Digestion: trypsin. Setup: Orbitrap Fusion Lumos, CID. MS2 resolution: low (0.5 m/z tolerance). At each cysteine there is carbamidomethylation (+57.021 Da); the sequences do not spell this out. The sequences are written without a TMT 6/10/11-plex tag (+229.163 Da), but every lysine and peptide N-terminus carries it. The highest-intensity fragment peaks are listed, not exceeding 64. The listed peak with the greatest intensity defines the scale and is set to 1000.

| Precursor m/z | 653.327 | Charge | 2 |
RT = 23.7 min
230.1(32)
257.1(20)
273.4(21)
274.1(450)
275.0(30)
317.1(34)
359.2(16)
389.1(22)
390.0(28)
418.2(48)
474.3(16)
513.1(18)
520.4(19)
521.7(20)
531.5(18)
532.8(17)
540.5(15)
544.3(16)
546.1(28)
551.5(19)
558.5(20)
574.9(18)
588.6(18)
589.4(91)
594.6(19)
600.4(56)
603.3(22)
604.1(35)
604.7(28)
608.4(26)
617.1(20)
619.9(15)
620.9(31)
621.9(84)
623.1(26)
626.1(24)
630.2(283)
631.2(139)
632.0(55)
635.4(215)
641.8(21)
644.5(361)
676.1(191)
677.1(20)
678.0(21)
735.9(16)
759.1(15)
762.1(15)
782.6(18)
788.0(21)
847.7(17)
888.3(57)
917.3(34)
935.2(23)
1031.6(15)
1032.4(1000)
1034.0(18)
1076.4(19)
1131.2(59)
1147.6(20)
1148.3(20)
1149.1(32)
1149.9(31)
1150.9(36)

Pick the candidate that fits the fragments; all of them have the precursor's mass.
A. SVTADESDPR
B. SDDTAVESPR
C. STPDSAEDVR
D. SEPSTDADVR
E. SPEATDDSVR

Best fit: C
Matched b and y fragment ions: 6 for A, 4 for B, 12 for C, 9 for D and 4 for E.

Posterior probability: 99%
Explained peaks: y2 at 274.1, y3 at 389.1, y5 at 589.4, y6 at 676.1, y8 at 888.3, b1 at 317.1, b2 at 418.2, b4 at 630.2, b7 at 917.3, b8 at 1032.4, b9 at 1131.2, y2-17 at 257.1, precursor-18^2 at 644.5, b4+i at 631.2, y6+i at 677.1